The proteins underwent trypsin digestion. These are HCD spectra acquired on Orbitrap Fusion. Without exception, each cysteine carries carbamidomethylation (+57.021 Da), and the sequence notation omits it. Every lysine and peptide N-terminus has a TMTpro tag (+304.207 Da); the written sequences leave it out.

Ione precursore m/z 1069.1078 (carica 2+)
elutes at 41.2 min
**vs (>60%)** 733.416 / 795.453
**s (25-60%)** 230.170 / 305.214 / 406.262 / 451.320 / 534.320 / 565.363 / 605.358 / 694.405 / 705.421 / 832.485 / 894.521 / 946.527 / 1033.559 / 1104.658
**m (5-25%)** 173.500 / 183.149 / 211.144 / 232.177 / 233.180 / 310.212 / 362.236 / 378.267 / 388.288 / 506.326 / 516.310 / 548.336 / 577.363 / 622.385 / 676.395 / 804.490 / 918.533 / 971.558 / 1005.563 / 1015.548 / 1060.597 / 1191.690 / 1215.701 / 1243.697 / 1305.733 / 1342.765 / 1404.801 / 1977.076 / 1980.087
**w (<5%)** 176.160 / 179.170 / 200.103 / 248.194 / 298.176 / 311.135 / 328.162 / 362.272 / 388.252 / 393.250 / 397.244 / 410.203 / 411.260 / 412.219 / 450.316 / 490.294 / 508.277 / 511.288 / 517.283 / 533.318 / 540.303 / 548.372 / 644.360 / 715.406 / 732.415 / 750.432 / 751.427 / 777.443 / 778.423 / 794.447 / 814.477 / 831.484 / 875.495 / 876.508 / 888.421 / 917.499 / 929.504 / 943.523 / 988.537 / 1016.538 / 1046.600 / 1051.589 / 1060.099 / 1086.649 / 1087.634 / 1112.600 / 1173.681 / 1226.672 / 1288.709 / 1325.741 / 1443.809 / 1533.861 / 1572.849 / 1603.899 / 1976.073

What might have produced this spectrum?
{"TQAQVNSPIVTENK": "99%"}

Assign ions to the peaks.
183.149 is PI-CO internal | 200.103 is QA internal | 211.144 is PI internal | 298.176 is SPI internal | 305.214 is cleaved tag | 310.212 is PIV internal | 328.162 is QAQ internal | 378.267 is a1 | 397.244 is SPIV internal | 406.262 is b1 | 411.260 is PIVT internal | 412.219 is NSPI internal | 451.320 is y1 | 506.326 is a2 | 516.310 is b2-H2O | 534.320 is b2 | 540.303 is PIVTE internal | 548.336 is y2-NH3 | 565.363 is y2 | 577.363 is a3 | 605.358 is b3 | 644.360 is y9-H2O 2+ | 676.395 is y3-H2O | 694.405 is y3 | 705.421 is a4 | 715.406 is b4-H2O | 733.416 is b4 | 777.443 is y4-H2O | 778.423 is y4-NH3 | 795.453 is y4 | 804.490 is a5 | 814.477 is b5-H2O | 832.485 is b5 | 876.508 is y5-H2O | 894.521 is y5 | 918.533 is a6 | 929.504 is b6-NH3 | 946.527 is b6 | 1005.563 is a7 | 1015.548 is b7-H2O | 1016.538 is b7-NH3 | 1033.559 is b7 | 1060.099 is precursor-H2O 2+ | 1060.597 is precursor-NH3 2+ | 1086.649 is y7-H2O | 1087.634 is y7-NH3 | 1104.658 is y7 | 1112.600 is b8-H2O | 1173.681 is y8-H2O | 1191.690 is y8 | 1215.701 is a9 | 1226.672 is b9-NH3 | 1243.697 is b9 | 1288.709 is y9-NH3 | 1305.733 is y9 | 1325.741 is b10-NH3 | 1342.765 is b10 | 1404.801 is y10 | 1443.809 is b11 | 1572.849 is b12 | 1603.899 is y12

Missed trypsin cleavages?
None.

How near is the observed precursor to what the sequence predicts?
Calculation gives m/z 1069.1091, hence an error of -1.2 ppm.

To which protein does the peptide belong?
Rho GTPase activating protein 32 (Arhgap32, A0ABK0LN08), residues 632 to 645.